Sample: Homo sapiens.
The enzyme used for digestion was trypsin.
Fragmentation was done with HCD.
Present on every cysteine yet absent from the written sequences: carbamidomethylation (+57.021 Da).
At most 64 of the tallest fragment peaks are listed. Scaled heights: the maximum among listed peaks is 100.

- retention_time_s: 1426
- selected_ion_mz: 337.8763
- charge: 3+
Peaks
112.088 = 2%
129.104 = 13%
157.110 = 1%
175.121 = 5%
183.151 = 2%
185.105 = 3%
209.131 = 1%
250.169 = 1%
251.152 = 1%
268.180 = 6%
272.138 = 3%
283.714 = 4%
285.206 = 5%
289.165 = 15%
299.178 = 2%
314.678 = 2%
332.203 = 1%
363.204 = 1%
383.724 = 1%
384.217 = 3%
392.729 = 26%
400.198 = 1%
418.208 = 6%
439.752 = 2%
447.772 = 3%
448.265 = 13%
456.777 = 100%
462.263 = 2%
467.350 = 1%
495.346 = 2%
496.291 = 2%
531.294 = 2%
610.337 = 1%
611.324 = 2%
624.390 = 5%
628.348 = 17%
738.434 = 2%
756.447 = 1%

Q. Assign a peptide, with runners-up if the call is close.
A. VKRPIENR
Certainty: very high
Other possibilities: nothing close

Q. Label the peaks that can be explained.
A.
y1	175.121
y2	289.165
y3	418.208
y4	531.294
y5	628.348
y5(2+)	314.678
y6(2+)	392.729
y7(2+)	456.777
y1-H2O	157.110
y2-NH3	272.138
y3-H2O	400.198
y5-H2O	610.337
y5-NH3	611.324
y6-H2O(2+)	383.724
y6-NH3(2+)	384.217
y7-H2O(2+)	447.772
y7-NH3(2+)	448.265
precursor-NH3(3+)	332.203
internal-KR	285.206
internal-KRPI	495.346
internal-RPIE	496.291
Imm-R-NH3	112.088

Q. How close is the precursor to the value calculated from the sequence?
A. The error is +8.4 ppm, given a calculated m/z of 337.8734.

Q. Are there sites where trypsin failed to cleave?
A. 1 left uncut: after K2.

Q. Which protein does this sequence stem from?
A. Pregnancy-specific beta-1-glycoprotein 1 (PSG1, P11464), residues 286 to 293 (not unique: other genes encoding it, 6).

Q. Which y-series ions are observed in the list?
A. y1, y2, y3, y4, y5, y6 and y7.